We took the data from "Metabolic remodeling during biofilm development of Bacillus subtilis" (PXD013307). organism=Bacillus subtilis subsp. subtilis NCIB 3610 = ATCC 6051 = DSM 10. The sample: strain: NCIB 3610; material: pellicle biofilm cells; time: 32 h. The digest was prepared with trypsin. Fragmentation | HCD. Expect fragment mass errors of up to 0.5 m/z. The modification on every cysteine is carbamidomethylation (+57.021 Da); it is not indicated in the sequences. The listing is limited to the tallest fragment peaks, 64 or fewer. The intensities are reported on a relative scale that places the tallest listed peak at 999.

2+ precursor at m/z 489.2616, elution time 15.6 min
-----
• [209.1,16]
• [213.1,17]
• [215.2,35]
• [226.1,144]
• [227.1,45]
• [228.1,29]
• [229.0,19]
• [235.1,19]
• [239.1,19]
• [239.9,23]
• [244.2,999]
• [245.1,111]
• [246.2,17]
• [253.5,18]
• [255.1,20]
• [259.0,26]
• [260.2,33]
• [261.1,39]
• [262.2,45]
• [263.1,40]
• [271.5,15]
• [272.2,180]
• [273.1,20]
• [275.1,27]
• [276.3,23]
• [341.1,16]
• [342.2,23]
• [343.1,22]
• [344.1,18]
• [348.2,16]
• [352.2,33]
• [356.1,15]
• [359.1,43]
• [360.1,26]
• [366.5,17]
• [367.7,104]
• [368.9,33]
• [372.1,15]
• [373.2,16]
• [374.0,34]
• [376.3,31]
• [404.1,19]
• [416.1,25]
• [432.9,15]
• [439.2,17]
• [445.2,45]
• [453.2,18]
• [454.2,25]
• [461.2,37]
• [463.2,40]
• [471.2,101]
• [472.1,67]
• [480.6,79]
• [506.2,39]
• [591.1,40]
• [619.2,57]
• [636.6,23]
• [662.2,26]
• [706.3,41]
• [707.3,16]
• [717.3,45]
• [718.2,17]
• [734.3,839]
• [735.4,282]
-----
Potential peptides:
  RDPHIDPK 0.99
Modified residues: none | Mass error: -0.4 ppm | Share of listed intensity explained: 65% | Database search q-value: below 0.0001 | Source protein: Uncharacterized peptidase YuxL (yuxL, P39839) | Position in protein: 503-510 | Precursor neutral mass: 976.509 Da
Fragment assignments: y3 at 359.1, b2 at 272.2, b4 at 506.2, b5 at 619.2, b6 at 734.3, b6^2 at 367.7, y2-18 at 226.1, y3-17 at 342.2, y4-18 at 454.2, b2-17 at 255.1, b3-17 at 352.2, b6-17 at 717.3, y2 or a2 at 244.2, b6-17 M+1 at 718.2, b6 M+1 at 735.4